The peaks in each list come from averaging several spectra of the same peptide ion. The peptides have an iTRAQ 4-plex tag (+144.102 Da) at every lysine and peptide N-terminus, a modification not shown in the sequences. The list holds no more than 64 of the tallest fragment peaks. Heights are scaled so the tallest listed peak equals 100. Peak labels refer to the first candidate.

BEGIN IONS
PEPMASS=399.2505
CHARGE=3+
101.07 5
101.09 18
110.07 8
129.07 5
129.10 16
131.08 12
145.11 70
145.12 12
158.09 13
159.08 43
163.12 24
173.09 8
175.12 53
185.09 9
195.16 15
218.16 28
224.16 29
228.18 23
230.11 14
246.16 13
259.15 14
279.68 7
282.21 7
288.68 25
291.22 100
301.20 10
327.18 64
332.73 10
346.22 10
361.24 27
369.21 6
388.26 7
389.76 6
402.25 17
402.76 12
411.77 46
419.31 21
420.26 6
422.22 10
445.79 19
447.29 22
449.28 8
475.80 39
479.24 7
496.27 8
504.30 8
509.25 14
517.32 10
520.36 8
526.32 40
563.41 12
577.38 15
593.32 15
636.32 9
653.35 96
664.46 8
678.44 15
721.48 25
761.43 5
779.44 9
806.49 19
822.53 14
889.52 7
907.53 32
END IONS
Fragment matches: 291.22: y1, 563.41: y2, 282.21: y2^2+, 664.46: y3, 332.73: y3^2+, 721.48: y4, 361.24: y4^2+, 822.53: y5, 411.77: y5^2+, 447.29: y6^2+, 475.80: y7^2+, 246.16: b1, 402.76: y5-H2O^2+, 218.16: a1, 346.22: a3, 230.11: int. GAT, 145.11: whole tag
Peptide call: TGATGTKK, very high, 99%
Formula: C43[13C]9H94N13[15N]3O15
Matched intensity: 36%
Source protein: Geranylgeranyl diphosphate reductase, chloroplastic (CHLP, Q9CA67)
Organism: Arabidopsis thaliana

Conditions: Taxon: Arabidopsis thaliana. Peptide fragmentation: HCD.